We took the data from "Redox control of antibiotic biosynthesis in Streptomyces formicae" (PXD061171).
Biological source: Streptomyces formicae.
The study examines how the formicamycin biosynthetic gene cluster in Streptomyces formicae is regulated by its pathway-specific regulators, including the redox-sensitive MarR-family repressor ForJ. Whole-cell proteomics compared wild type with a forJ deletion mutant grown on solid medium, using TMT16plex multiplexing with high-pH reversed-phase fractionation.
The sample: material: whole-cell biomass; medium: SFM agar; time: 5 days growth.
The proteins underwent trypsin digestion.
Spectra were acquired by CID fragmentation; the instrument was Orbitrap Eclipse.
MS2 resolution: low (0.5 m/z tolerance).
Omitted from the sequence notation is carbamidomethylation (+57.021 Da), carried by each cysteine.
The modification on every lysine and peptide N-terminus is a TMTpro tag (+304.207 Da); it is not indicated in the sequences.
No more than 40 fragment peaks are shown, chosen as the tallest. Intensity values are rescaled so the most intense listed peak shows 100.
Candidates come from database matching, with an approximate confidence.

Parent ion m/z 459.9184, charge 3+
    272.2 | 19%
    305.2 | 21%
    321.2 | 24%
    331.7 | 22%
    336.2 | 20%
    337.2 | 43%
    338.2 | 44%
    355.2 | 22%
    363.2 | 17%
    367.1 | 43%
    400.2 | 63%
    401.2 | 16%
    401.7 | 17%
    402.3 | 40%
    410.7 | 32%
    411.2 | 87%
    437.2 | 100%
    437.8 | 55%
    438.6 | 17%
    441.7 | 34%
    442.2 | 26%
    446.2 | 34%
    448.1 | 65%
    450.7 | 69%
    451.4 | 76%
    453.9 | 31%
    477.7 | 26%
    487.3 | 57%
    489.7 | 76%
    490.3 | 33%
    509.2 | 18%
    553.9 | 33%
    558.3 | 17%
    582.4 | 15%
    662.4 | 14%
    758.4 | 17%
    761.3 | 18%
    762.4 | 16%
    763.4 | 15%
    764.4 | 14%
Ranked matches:
- GTAGAASASGAPR (0.90)
Modifications: only the fixed ones | Elemental formula: C50[13C]7H97N17[15N]2O20 | Error: +0.1 ppm | Cleavages seen: 6 of 12 | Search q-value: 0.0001 | Species: Streptomyces formicae | Neutral mass: 1376.733 Da
Peaks accounted for:
272.2  y2
367.1  b6++
400.2  y4
401.2  y4 13C
411.2  b7++
446.2  b8++
487.3  y5
489.7  b9++
509.2  y12++ or b10-H2O++
553.9  b11++
558.3  y6
662.4  b5